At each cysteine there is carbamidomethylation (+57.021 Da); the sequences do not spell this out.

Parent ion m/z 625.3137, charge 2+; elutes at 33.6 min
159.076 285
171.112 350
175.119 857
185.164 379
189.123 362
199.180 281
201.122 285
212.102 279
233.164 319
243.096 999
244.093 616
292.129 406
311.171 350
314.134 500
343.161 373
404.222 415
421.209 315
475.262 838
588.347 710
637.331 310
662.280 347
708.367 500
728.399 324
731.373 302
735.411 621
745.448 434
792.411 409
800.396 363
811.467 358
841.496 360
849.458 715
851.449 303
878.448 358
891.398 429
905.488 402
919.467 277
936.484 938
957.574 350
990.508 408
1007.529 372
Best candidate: [+42.0106]-AEASNFLATQR (prob. 99%)
Elemental formula: C53H84N16O19
Error: +2.4 ppm
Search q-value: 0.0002
Measured neutral mass: 1248.613 Da
Residues whose order the peaks leave open: A1-E2, T9-Q10
Explained peaks:
243.096	b2
936.484	y8
175.119	y1
475.262	y4
849.458	y7
588.347	y5
735.411	y6
314.134	b3
404.222	y3
990.508	y9-NH3
1007.529	y9
662.280	b6
159.076	internal AS
919.467	y8-NH3

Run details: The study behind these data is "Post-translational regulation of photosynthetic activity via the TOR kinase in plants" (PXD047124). Sample from Nicotiana benthamiana. Enzyme used for proteolysis: trypsin. For these measurements the instrument was Q Exactive and fragmentation was done by HCD.